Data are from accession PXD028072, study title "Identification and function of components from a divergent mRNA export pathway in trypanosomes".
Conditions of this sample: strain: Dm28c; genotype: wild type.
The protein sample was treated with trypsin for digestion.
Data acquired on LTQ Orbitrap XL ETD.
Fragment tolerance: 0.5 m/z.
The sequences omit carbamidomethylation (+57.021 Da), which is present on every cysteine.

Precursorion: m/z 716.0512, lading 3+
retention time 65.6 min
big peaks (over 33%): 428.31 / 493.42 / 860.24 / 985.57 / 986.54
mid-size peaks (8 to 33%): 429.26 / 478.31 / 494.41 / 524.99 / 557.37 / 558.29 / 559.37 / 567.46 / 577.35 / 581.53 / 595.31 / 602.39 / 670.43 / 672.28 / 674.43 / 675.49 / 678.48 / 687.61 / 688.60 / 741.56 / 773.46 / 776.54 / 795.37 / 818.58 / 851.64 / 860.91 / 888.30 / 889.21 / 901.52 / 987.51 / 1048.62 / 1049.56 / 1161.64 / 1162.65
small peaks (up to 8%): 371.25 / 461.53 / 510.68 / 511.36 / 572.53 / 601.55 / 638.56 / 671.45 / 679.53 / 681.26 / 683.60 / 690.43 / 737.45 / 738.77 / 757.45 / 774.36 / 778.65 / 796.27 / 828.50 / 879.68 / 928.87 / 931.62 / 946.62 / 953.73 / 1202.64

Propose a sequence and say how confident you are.
DKVM[Oxidation]AIVQFLPM[Oxidation]ALEGPVR - 99%

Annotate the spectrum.
m/z 371.25: y3+
m/z 428.31: y4+
m/z 429.26: y4+ isotope
m/z 493.42: y9++
m/z 524.99: b9++
m/z 557.37: y5+
m/z 558.29: y5+ isotope
m/z 572.53: b10-H2O++
m/z 581.53: b10++
m/z 670.43: y6+
m/z 671.45: y6+ isotope
m/z 674.43: b6+
m/z 687.61: y12++
m/z 741.56: y7+
m/z 773.46: b7+
m/z 774.36: b7+ isotope
m/z 795.37: b14++
m/z 860.24: b15++
m/z 879.68: b16-H2O++
m/z 901.52: b8+
m/z 985.57: y9+
m/z 1048.62: b9+
m/z 1049.56: b9+ isotope
m/z 1161.64: b10+
m/z 1162.65: b10+ isotope

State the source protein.
Gim5A protein (TCDM_00118, V5BTC6), residues 16 to 34.